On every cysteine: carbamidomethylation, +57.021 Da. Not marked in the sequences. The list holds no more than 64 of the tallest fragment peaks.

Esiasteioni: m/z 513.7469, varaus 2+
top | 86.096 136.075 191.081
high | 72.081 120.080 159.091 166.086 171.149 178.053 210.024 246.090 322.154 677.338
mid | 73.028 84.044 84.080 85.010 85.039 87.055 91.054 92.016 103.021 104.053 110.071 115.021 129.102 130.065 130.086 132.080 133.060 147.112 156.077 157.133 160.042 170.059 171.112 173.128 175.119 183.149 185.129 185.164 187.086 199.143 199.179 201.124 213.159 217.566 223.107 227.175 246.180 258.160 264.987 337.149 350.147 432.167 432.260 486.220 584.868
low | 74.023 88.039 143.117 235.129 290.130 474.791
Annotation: -
Best candidate: unknown
Precursor neutral mass: 1025.479 Da

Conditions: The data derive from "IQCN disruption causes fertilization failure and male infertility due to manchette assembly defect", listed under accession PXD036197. The sample analysed here came from Mus musculus. Cleavage enzyme: trypsin. The instrument used was Q Exactive HF. Note that fragments of known charge are reported as if singly charged.